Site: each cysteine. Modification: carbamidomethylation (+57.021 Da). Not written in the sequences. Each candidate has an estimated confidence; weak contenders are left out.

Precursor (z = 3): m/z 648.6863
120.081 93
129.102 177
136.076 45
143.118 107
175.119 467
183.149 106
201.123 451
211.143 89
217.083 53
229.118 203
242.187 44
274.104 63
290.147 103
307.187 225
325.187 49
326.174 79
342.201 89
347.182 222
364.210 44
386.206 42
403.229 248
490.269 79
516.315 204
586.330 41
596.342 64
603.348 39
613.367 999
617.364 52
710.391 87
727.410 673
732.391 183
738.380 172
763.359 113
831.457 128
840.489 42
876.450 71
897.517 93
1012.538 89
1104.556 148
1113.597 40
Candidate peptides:
#1 DLIKFDVTDGINPLIDR: near certain
Calculated monoisotopic mass: 1943.0364 Da; Precursor mass error: +0.3 ppm; Intensity explained: 83%; Species: Homo sapiens; Neutral mass: 1943.037 Da; Order not fixed by the main ion series: D1-L2, K4-F5
Fragment assignments: y1 +R at 175.119 | y2 +D at 290.147 | y3 +I at 403.229 | y4 +L at 516.315 | y5 +P at 613.367 | y5^2 at 307.187 | y6 +N at 727.410 | y6^2 at 364.210 | y7 +I at 840.489 | y8 +G at 897.517 | y9 +D at 1012.538 | y10 +T at 1113.597 | b2 +DL at 229.118 | b3 +I at 342.201 | b5 +KF at 617.364 | b6 +D at 732.391 | b7 +V at 831.457 | b10 +TDG at 1104.556 | y3-17 at 386.206 | y5-17 at 596.342 | y6-17 at 710.391 | a2 at 201.123 | PL-28 internal at 183.149 | PL internal at 211.143 | TD internal at 217.083 | IK internal at 242.187 | TDG internal at 274.104 | INP internal at 325.187 | KFDV internal at 490.269 | immonium F at 120.081

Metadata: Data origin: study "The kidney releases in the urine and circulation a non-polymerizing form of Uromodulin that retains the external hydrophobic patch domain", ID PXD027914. This one is from Homo sapiens. Proteins were proteolysed with trypsin. Fragment ions were generated by HCD.